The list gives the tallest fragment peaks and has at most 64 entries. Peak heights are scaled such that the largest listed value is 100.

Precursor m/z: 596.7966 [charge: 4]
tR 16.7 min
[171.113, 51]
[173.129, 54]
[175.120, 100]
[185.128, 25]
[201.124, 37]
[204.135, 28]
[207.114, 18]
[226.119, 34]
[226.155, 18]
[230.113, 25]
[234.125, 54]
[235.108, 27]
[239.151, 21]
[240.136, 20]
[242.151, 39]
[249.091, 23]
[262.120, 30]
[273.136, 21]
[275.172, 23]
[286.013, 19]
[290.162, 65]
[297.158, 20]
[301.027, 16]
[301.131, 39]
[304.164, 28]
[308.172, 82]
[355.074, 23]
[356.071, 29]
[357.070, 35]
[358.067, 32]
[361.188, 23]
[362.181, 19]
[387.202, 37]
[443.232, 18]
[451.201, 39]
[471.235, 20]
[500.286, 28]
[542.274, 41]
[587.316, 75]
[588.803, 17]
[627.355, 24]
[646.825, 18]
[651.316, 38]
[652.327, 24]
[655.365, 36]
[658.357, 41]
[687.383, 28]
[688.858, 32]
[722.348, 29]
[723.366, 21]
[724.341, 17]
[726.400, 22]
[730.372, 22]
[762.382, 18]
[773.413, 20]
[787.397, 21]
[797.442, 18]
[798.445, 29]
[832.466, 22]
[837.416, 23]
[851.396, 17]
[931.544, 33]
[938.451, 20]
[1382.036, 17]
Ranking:
1. GLHYALAAM[Oxidation]HRPQAEASLM[Oxidation]ER, firm, 99%
Precursor mass error: +2.0 ppm
Share of listed intensity explained: 44%
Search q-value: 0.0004
Source protein: Lipoprotein LPP20-like domain-containing protein (NITMOv2_3175, A0A0K2GFE9)
Location: 131-151
Observed mass: 2383.157 Da
Order not fixed by the main ion series: G1-L2, M9-H10, R11-A14, S17-L18
Labelled peaks:
[171.113, 51] b2
[173.129, 54] ?
[175.120, 100] y1
[185.128, 25] ?
[201.124, 37] ?
[204.135, 28] ?
[207.114, 18] ?
[226.119, 34] ?
[226.155, 18] ?
[230.113, 25] ?
[234.125, 54] ?
[235.108, 27] ?
[239.151, 21] ?
[240.136, 20] ?
[242.151, 39] ?
[249.091, 23] ?
[262.120, 30] ?
[273.136, 21] ?
[275.172, 23] ?
[286.013, 19] ?
[290.162, 65] b3-H2O
[297.158, 20] internal PQA
[301.027, 16] ?
[301.131, 39] ?
[304.164, 28] y2
[308.172, 82] b3
[355.074, 23] ?
[356.071, 29] ?
[357.070, 35] ?
[358.067, 32] ?
[361.188, 23] ?
[362.181, 19] ?
[387.202, 37] y3-CH4SO
[443.232, 18] ?
[451.201, 39] y3
[471.235, 20] b4
[500.286, 28] y4-CH4SO
[542.274, 41] b5
[587.316, 75] y5-CH4SO
[588.803, 17] ?
[627.355, 24] ?
[646.825, 18] ?
[651.316, 38] y5
[652.327, 24] y11^2
[655.365, 36] b6
[658.357, 41] y6-CH4SO
[687.383, 28] ?
[688.858, 32] ?
[722.348, 29] y6
[723.366, 21] b13-NH3^2
[724.341, 17] ?
[726.400, 22] b7
[730.372, 22] ?
[762.382, 18] ?
[773.413, 20] ?
[787.397, 21] y7-CH4SO
[797.442, 18] b8
[798.445, 29] ?
[832.466, 22] ?
[837.416, 23] ?
[851.396, 17] y7
[931.544, 33] ?
[938.451, 20] ?
[1382.036, 17] ?

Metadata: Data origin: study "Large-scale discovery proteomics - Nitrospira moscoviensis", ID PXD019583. Sample organism: Nitrospira moscoviensis. Recorded for this sample: strain: M-1; genome: NZ_CP011801.1; material: cells; medium: NOB mineral salts medium with nitrite; setting: membrane bioreactor, steady state; extract: membrane protein fraction (DDM solubilised). The protease used was trypsin. These spectra were measured on Q Exactive.